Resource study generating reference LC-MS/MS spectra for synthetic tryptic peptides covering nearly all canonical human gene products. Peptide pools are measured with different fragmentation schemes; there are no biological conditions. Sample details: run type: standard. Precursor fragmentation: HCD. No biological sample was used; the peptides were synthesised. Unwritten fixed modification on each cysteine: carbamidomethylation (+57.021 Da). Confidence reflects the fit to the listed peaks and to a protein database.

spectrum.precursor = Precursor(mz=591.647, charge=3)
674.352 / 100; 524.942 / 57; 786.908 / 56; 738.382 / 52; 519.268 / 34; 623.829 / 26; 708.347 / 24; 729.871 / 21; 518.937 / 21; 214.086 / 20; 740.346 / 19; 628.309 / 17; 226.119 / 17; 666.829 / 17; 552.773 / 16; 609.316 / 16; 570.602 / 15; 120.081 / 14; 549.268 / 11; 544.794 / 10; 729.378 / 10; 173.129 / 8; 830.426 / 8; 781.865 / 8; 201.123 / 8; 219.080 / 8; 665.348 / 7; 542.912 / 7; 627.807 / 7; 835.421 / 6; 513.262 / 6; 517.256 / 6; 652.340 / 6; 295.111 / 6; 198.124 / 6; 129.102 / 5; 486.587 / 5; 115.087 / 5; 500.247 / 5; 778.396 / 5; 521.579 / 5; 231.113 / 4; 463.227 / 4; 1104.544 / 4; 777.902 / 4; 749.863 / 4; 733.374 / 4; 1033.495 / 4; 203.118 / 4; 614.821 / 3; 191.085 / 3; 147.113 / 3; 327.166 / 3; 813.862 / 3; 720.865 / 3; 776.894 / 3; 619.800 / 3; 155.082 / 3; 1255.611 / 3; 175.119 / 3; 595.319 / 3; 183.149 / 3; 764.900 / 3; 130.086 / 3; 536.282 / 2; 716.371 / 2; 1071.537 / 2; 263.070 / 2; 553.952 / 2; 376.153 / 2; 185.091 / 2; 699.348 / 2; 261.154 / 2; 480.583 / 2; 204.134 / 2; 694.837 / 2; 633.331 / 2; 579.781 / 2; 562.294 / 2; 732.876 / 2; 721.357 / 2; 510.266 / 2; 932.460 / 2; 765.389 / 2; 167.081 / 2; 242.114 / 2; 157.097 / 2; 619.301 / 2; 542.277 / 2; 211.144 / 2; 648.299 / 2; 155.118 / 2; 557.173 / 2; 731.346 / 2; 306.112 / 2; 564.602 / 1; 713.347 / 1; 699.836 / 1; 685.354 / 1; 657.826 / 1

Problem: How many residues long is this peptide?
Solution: It has 17 residues.

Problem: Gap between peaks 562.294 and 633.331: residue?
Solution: They sit 71.037 apart, and that matches alanine (A) (residue mass 71.037).

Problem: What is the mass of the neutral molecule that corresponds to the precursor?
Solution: The neutral mass is 1771.919 Da, from (m/z − 1.00728) × 3.

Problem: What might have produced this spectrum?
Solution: LSPQTGTPRTTAVSSNR, 99%

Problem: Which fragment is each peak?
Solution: y13(2+) 674.35 | y15(3+) 524.94 | y15(2+) 786.91 | y14(2+) 738.38 | y12(2+) 623.83 | y14-17(2+) 729.87 | int(PQ) 226.12 | y10(2+) 544.79 | y14-18(2+) 729.38 | a2 173.13 | y16(2+) 830.43 | b2 201.12 | y13-18(2+) 665.35 | y8 835.42 | int(PQ-28) 198.12 | y15-17(2+) 778.40 | y4 463.23 | y15-18(2+) 777.90 | y12-18(2+) 614.82 | int(PQT) 327.17 | y1 175.12 | y11(2+) 595.32 | y10-17(2+) 536.28 | y7-18 716.37 | y16(3+) 553.95 | int(SP) 185.09 | y6 633.33 | y5 562.29 | int(SP-18) 167.08 | int(SP-28) 157.10 | b7 685.35